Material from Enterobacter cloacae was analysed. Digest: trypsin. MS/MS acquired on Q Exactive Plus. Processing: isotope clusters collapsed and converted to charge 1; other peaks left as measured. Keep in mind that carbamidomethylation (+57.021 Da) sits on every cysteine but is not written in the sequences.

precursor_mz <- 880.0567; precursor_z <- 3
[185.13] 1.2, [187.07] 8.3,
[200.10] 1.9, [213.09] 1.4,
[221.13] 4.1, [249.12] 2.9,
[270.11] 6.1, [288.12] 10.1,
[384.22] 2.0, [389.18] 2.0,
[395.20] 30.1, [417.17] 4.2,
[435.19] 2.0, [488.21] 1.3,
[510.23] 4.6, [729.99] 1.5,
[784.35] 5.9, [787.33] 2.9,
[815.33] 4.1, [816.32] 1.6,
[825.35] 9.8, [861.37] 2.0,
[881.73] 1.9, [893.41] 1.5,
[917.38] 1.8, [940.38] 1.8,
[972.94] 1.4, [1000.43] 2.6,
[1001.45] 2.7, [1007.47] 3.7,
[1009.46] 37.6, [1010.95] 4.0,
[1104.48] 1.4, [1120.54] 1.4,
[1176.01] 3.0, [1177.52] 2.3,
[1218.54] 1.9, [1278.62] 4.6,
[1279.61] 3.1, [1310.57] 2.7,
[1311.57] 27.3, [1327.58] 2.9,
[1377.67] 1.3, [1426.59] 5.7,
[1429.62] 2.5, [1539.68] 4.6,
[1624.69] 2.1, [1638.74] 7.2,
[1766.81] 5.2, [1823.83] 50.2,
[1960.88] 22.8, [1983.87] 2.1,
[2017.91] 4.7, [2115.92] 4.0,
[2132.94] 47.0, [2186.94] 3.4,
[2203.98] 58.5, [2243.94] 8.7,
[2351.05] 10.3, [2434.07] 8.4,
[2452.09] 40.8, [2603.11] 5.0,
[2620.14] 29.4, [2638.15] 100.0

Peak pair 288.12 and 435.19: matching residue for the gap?
It works out to 147.07, which fits phenylalanine (F) (residue mass 147.07).

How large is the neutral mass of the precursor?
The m/z less the proton mass (1.00728), all multiplied by 3, is 2637.148 Da.

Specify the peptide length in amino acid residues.
A total of 23 residues.

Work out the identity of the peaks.
y3 (395.20); y4 (510.23); y6 (825.35); y7 (940.38); y10 (1311.57); y11 (1426.59); y12 (1539.68); y13 (1638.74); y14 (1766.81); y15 (1823.83); y16 (1960.88); y17 (2017.91); y17^2 (1009.46); y18 (2132.94); y19 (2203.98); y20 (2351.05); y20^2 (1176.01); y20^3 (784.35); y21 (2452.09); b2 (187.07); b3 (288.12); b4 (435.19); b8 (815.33); b13 (1327.58); b20 (2243.94); y18-NH3 (2115.92); y19-NH3 (2186.94); y21-H2O (2434.07); b3-H2O (270.11); b4-H2O (417.17); b5-H2O (488.21); b13-NH3 (1310.57); a8 (787.33); prec (2638.15); internal-TF-CO (221.13); internal-TF (249.12)

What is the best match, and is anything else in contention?
GETFADGHGQVLDTNRDWEDGYR
Confidence: confident
Other possibilities: none